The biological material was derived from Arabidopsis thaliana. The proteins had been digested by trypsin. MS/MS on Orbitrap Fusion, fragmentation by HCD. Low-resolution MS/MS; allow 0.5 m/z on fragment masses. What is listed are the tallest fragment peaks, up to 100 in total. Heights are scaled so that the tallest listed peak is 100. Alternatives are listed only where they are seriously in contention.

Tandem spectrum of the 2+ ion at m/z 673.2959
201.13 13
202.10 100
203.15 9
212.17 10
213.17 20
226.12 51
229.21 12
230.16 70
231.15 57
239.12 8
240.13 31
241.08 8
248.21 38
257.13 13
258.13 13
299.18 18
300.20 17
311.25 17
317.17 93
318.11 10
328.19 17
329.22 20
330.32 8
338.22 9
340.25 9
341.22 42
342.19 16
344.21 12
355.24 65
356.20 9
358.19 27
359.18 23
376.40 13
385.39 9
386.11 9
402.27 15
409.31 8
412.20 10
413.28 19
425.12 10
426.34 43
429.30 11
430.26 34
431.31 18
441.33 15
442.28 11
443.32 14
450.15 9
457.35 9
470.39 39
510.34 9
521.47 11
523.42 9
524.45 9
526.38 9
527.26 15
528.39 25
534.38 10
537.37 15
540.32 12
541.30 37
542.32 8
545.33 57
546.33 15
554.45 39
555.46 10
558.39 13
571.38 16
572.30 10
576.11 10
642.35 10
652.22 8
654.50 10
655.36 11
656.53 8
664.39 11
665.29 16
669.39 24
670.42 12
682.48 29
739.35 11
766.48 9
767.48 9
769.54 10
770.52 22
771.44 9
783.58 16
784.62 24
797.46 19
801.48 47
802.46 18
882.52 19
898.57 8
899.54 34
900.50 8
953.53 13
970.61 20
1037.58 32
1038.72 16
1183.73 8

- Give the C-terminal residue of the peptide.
  The residue is threonine (T).

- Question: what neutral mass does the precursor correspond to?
  1344.577 Da, i.e. (m/z − 1.00728) × 2.

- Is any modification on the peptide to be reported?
  Negative.

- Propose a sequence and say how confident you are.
  NSDIDPQEAQQT, near certain, 99%

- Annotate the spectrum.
  248.21: y2; 376.40: y3; 801.48: y7; 202.10: b2; 317.17: b3; 430.26: b4; 545.33: b5; 642.35: b6; 899.54: b8; 230.16: y2-H2O; 429.30: y4-H2O; 299.18: b3-H2O; 412.20: b4-H2O; 413.28: b4-NH3; 527.26: b5-H2O; 402.27: a4; 664.39: prec-H2O²⁺; 546.33: b5 isotope; 802.46: y7 isotope; 900.50: b8 isotope

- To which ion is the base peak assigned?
  Ion b2 is the peak at m/z 202.10: the first 2 residues (NS), charge 1+.

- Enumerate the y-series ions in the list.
  y2, y3 and y7.

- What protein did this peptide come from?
  ATP synthase epsilon chain, chloroplastic (atpE, P09468), residues 84 to 95.

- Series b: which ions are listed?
  b2, b3, b4, b5, b6 and b8.